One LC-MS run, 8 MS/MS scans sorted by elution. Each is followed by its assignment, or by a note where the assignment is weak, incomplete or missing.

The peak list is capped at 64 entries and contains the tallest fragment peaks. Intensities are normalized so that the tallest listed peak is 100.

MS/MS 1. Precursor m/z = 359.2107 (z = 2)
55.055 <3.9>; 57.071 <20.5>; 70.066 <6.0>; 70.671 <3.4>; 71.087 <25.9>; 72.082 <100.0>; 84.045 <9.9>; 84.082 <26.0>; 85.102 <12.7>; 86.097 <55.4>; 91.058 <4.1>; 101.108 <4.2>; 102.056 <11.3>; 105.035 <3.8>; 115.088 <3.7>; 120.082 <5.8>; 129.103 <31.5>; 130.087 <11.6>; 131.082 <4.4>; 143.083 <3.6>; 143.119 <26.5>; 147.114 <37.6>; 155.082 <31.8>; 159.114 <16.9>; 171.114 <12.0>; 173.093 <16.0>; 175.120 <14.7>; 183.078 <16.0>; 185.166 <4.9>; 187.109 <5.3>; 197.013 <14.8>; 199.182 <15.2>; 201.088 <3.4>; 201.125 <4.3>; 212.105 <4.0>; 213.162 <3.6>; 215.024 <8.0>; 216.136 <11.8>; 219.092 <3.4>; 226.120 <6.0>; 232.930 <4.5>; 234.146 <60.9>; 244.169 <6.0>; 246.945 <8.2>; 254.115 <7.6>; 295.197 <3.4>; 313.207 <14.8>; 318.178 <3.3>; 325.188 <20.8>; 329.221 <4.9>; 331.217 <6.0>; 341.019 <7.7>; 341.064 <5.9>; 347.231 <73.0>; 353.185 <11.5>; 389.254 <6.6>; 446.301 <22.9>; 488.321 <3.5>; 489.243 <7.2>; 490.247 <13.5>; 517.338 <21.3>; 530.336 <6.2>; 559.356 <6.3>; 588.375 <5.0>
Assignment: EAAVLSK (confidence 0.99)
Precursor error: -0.0 ppm
Matched peaks:
147.114,y(1)
234.146,y(2)
347.231,y(3)
446.301,y(4)
517.338,y(5)
588.375,y(6)
201.088,b(2)
129.103,y(1)-H2O
130.087,y(1)-NH3
216.136,y(2)-H2O
329.221,y(3)-H2O
183.078,b(2)-H2O
254.115,b(3)-H2O
353.185,b(4)-H2O
102.056,a(1)
173.093,a(2)
115.088,int. AA-CO
143.083,int. AA
143.119,int. AV-CO
171.114,int. AV
185.166,int. VL-CO
201.125,int. LS
213.162,int. VL
72.082,V immonium
84.045,E-H2O immonium
84.082,K-NH3 immonium
86.097,L/I immonium
101.108,K immonium

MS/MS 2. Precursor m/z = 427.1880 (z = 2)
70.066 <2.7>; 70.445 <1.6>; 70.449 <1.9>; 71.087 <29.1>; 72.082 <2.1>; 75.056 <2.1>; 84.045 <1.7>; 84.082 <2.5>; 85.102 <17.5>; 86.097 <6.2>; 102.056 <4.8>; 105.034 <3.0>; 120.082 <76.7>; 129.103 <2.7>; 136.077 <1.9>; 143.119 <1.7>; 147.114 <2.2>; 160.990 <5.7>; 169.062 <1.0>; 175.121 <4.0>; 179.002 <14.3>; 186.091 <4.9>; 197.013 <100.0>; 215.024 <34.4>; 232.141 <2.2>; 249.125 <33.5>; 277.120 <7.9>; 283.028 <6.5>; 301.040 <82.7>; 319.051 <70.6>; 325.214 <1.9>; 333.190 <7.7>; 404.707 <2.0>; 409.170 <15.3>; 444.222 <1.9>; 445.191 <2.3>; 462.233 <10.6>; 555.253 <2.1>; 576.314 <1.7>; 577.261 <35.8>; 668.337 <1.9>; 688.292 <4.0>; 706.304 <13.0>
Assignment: FEDETGR (confidence 0.99)
Precursor error: +0.1 ppm
Matched peaks:
175.121,y(1)
232.141,y(2)
333.190,y(3)
462.233,y(4)
577.261,y(5)
706.304,y(6)
277.120,b(2)
444.222,y(4)-H2O
688.292,y(6)-H2O
249.125,a(2)
84.045,E-H2O immonium
102.056,E immonium
120.082,F immonium

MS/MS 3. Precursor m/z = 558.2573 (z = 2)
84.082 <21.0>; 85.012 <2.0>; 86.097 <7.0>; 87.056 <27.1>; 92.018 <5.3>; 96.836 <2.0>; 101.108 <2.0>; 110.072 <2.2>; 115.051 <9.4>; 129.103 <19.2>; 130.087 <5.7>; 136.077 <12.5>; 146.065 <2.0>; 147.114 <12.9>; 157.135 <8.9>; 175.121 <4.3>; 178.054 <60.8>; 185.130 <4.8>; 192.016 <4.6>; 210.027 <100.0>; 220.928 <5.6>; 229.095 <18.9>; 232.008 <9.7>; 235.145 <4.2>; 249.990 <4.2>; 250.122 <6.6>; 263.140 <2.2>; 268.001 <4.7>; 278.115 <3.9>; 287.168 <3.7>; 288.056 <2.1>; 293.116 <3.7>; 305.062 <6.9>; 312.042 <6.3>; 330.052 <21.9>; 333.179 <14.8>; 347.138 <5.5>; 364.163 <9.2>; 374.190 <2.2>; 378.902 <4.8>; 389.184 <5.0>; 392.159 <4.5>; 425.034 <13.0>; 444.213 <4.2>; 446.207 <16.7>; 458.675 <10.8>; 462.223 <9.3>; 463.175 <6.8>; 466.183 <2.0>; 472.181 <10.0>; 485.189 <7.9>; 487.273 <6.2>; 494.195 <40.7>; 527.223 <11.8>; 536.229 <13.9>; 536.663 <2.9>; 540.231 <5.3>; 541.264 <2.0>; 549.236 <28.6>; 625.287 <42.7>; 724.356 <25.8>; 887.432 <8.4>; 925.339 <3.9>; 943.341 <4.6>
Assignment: GGNYVYEGEK (confidence 0.90)
Precursor error: +6.2 ppm
Matched peaks:
147.114,y(1)
333.179,y(3)
462.223,y(4)
625.287,y(5)
724.356,y(6)
444.213,y(7)²⁺
115.051,b(2)
229.095,b(3)
392.159,b(4)
129.103,y(1)-H2O
130.087,y(1)-NH3
87.056,a(2)
364.163,a(4)
84.082,K-NH3 immonium
101.108,K immonium
136.077,Y immonium

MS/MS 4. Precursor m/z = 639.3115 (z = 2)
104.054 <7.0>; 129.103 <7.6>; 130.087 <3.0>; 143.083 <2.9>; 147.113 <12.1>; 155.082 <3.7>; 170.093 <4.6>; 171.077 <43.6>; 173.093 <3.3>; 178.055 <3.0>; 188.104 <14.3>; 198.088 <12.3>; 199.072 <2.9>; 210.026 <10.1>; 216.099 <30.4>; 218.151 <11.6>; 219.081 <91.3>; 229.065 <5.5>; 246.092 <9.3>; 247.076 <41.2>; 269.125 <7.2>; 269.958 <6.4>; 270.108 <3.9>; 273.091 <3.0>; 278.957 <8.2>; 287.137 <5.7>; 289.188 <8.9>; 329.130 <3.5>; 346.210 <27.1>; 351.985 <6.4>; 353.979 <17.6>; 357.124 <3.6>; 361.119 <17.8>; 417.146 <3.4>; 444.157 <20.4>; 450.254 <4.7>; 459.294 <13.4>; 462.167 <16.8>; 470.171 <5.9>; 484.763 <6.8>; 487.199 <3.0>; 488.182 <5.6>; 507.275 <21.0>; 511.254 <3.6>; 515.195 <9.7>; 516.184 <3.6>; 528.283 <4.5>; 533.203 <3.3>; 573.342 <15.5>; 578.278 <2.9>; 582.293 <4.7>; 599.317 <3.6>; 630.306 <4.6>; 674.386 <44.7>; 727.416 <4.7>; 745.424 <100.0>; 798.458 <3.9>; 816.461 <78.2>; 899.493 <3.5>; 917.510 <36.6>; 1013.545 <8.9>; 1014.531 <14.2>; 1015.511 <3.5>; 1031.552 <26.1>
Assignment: DMNTAATNLGAAK (confidence 0.99)
Precursor error: +0.2 ppm
Matched peaks:
147.113,y(1)
218.151,y(2)
289.188,y(3)
346.210,y(4)
459.294,y(5)
573.342,y(6)
674.386,y(7)
745.424,y(8)
816.461,y(9)
917.510,y(10)
1031.552,y(11)
247.076,b(2)
361.119,b(3)
462.167,b(4)
533.203,b(5)
129.103,y(1)-H2O
130.087,y(1)-NH3
727.416,y(8)-H2O
798.458,y(9)-H2O
899.493,y(10)-H2O
450.254,y(10)-H2O²⁺
1013.545,y(11)-H2O
1014.531,y(11)-NH3
507.275,y(11)-H2O²⁺
229.065,b(2)-H2O
444.157,b(4)-H2O
515.195,b(5)-H2O
219.081,a(2)
630.306,parent-H2O²⁺
143.083,int. AA
155.082,int. TA-H2O
173.093,int. TA
188.104,int. NT-CO
198.088,int. NT-H2O
216.099,int. NT
246.092,int. MN
269.125,int. NTA-H2O
287.137,int. NTA
104.054,M immonium

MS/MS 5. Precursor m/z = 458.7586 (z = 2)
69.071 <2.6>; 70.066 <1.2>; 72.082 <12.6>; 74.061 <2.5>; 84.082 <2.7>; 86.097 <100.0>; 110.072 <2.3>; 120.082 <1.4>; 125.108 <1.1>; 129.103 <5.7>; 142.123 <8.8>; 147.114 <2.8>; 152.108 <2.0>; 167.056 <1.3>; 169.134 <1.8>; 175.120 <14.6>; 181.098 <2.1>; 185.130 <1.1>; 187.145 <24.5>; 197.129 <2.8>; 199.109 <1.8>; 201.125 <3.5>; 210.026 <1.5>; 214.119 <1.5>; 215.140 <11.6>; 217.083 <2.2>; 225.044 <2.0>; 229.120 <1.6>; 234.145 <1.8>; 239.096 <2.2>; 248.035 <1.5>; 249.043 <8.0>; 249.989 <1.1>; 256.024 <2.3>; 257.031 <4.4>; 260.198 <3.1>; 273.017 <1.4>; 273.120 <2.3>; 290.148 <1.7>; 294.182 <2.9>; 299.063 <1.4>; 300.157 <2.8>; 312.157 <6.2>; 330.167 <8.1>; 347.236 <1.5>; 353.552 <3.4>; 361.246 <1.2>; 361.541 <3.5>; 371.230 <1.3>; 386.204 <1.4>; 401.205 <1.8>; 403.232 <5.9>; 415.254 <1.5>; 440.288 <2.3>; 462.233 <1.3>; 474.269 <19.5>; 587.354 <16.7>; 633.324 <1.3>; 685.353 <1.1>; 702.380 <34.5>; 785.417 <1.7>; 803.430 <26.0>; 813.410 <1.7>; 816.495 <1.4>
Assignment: ITDIAIDR (confidence 0.75) or ITDIALDR (confidence 0.20)
I/L variants: identical fragment masses.
Matched peaks for the leading candidate:
175.120,y(1)
290.148,y(2)
403.232,y(3)
474.269,y(4)
587.354,y(5)
294.182,y(5)²⁺
702.380,y(6)
803.430,y(7)
215.140,b(2)
330.167,b(3)
273.120,y(2)-NH3
386.204,y(3)-NH3
685.353,y(6)-NH3
785.417,y(7)-H2O
197.129,b(2)-H2O
312.157,b(3)-H2O
187.145,a(2)
185.130,int. IA
201.125,int. DI-CO
217.083,int. TD
229.120,int. DI
300.157,int. DIA
401.205,int. TDIA
74.061,T immonium
86.097,L/I immonium

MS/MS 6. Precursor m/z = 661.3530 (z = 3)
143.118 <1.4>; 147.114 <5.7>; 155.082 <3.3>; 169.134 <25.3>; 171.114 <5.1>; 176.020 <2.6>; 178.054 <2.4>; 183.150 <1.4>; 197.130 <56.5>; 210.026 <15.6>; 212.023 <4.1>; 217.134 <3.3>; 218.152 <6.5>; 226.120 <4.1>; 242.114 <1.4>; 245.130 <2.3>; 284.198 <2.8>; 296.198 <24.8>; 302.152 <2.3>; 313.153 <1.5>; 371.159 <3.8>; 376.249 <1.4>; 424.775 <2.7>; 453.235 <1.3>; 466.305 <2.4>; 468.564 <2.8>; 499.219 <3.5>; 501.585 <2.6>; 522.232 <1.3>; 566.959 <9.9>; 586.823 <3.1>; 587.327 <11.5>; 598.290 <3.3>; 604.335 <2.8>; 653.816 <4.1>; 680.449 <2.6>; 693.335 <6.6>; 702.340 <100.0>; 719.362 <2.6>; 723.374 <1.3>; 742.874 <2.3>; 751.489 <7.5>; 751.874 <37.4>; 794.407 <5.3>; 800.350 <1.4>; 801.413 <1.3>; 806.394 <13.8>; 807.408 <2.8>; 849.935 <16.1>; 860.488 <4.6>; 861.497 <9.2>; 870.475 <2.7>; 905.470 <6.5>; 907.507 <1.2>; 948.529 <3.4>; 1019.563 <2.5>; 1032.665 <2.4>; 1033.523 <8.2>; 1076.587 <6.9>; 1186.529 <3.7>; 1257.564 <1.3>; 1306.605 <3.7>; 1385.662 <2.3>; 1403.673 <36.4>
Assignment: LGIPVVPGSEGAVSDEKEAK (confidence 0.99)
Precursor error: +0.2 ppm
Matched peaks:
147.114,y(1)
218.152,y(2)
604.335,y(5)
719.362,y(6)
806.394,y(7)
905.470,y(8)
453.235,y(8)²⁺
1033.523,y(10)
653.816,y(13)²⁺
1403.673,y(14)
702.340,y(14)²⁺
751.874,y(15)²⁺
801.413,y(16)²⁺
849.935,y(17)²⁺
566.959,y(17)³⁺
171.114,b(2)
284.198,b(3)
1385.662,y(14)-H2O
693.335,y(14)-H2O²⁺
742.874,y(15)-H2O²⁺
143.118,a(2)
155.082,int. PG
169.134,int. PV-CO
197.130,int. PV
242.114,int. PGS
296.198,int. PVV
371.159,int. PGSE
499.219,int. PGSEGA

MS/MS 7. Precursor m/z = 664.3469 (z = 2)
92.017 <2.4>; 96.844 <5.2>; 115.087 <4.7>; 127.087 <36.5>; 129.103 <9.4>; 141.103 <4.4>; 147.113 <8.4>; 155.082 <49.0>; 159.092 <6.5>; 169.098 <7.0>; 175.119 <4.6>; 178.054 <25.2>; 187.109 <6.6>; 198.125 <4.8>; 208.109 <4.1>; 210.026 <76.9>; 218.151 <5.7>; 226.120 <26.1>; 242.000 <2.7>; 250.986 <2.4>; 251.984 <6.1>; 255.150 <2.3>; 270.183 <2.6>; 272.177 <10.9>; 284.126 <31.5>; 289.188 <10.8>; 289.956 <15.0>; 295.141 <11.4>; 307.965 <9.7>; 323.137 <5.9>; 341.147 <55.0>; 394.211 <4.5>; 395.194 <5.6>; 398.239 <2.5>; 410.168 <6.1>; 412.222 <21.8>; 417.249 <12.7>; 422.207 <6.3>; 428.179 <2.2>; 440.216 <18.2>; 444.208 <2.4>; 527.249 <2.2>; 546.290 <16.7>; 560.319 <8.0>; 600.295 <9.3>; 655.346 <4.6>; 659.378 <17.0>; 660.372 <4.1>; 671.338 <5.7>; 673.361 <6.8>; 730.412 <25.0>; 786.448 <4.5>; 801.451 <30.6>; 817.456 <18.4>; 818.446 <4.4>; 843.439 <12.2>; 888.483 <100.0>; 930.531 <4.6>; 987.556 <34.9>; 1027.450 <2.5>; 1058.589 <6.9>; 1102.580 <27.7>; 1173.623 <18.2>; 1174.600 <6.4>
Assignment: GPADVSAAIEQAAK (confidence 0.99)
Precursor error: +1.0 ppm
Matched peaks:
147.113,y(1)
218.151,y(2)
289.188,y(3)
417.249,y(4)
546.290,y(5)
659.378,y(6)
730.412,y(7)
801.451,y(8)
888.483,y(9)
987.556,y(10)
1102.580,y(11)
1173.623,y(12)
155.082,b(2)
226.120,b(3)
341.147,b(4)
440.216,b(5)
527.249,b(6)
129.103,y(1)-H2O
208.109,b(3)-H2O
323.137,b(4)-H2O
422.207,b(5)-H2O
127.087,a(2)
198.125,a(3)
412.222,a(5)
655.346,parent-H2O²⁺
141.103,int. PA-CO
169.098,int. PA
187.109,int. VS
284.126,int. PAD
Another precursor seems to contribute: VGIAGLGTVGASVAR [z=2] - y(1) 175.119, b(3) 270.183, b(5) 398.239, y(6) 560.319, y(9) 817.456

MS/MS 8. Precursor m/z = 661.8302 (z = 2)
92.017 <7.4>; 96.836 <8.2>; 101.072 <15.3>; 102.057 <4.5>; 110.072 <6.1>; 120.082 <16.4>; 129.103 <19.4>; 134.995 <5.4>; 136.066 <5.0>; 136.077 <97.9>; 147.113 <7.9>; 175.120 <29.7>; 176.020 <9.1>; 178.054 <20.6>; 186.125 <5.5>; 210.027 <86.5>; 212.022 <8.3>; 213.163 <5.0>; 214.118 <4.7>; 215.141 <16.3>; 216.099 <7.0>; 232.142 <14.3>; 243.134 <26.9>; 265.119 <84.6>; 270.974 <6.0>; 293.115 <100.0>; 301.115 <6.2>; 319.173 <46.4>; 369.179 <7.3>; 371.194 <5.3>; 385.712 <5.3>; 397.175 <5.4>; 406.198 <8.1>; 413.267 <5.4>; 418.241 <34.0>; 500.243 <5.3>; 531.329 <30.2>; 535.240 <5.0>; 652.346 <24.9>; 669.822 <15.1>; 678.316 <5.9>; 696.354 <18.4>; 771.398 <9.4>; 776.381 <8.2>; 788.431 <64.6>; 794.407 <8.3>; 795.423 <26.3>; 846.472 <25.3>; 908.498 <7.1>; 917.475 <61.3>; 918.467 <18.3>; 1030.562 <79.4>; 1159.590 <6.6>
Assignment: YELEQELVSGR (confidence 0.99)
Precursor error: -4.2 ppm
Matched peaks:
175.120,y(1)
232.142,y(2)
319.173,y(3)
418.241,y(4)
531.329,y(5)
788.431,y(7)
917.475,y(8)
1030.562,y(9)
1159.590,y(10)
293.115,b(2)
406.198,b(3)
535.240,b(4)
771.398,y(7)-NH3
385.712,y(7)-H2O²⁺
265.119,a(2)
213.163,int. LV
215.141,int. EL-CO
243.134,int. EL
371.194,int. LEQ
101.072,Q immonium
102.057,E immonium
136.077,Y immonium

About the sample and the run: Digestion was done with trypsin. Instrument used: Q Exactive.